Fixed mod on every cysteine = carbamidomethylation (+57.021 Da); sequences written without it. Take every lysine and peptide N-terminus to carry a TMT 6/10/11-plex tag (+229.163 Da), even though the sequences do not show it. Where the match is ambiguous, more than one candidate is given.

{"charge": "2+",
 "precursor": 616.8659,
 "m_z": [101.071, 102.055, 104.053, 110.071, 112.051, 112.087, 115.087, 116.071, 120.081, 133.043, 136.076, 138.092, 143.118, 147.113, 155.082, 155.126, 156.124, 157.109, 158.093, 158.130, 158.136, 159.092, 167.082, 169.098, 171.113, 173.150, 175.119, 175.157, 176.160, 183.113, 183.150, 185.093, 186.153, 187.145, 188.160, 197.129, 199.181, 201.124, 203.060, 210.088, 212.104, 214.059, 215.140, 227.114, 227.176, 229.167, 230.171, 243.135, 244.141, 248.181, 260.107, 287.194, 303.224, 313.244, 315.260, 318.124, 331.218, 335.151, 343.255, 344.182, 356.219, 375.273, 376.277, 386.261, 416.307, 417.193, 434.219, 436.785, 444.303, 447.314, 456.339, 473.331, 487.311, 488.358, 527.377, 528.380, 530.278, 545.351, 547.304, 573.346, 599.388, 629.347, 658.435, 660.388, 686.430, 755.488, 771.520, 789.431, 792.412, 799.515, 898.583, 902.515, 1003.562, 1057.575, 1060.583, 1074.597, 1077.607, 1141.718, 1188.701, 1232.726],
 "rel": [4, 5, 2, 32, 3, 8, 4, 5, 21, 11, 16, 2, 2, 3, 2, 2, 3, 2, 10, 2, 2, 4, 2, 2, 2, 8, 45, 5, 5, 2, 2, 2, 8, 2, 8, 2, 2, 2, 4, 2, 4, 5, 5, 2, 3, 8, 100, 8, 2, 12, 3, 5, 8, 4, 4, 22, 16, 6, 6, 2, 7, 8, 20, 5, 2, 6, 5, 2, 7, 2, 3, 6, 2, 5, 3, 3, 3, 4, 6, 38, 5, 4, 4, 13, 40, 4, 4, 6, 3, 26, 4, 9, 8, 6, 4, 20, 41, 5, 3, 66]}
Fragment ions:
- 102.06: Imm-E
- 112.09: Imm-R-NH3
- 133.04: Imm-C(cam)
- 157.11: y1-H2O
- 158.09: y1-NH3
- 175.12: y1
- 230.17: cleaved tag
- 303.22: a1
- 318.12: y2-NH3
- 331.22: b1
- 335.15: y2
- 356.22: LEL internal
- 416.31: a2
- 417.19: y3-NH3
- 434.22: y3
- 444.30: b2
- 530.28: y4-NH3
- 545.35: a3
- 547.30: y4
- 573.35: b3
- 658.44: a4
- 660.39: y5
- 686.43: b4
- 771.52: a5
- 789.43: y6
- 799.52: b5
- 898.58: b6
- 902.52: y7
- 1232.73: parent
Leading candidate: TLELLVCR (firm, 99%)
PTMs: only the fixed ones
Bond coverage: 7 of 7
Source protein: Fanconi anemia group D2 protein (FANCD2, Q9BXW9)
Location: 1363-1370
Taxon: Homo sapiens
Precursor neutral mass: 1231.717 Da
Order taken from the database: none

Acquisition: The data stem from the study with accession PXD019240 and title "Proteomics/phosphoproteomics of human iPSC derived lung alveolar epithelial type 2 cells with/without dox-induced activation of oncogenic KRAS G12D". Sample source (organism): Homo sapiens. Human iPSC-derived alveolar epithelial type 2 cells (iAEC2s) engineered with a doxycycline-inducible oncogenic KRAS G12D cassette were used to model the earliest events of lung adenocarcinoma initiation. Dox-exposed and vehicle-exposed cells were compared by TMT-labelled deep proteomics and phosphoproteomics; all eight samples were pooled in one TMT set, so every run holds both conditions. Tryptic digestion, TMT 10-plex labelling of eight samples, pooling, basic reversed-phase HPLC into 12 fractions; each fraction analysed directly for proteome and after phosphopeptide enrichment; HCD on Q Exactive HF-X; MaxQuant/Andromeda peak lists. The sample: strain: iPSC line with NKX2-1 GFP and SFTPC tdTomato reporters; material: iPSC-derived alveolar epithelial type 2 cells; genotype: doxycycline-inducible KRAS G12D in AAVS1; extract: whole proteome; tmt mix: doxycycline vs vehicle. Digestion: trypsin. Mass spectrometer used: Q Exactive HF-X. Fragment peaks have been charge-reduced to 1+ wherever their charge could be determined.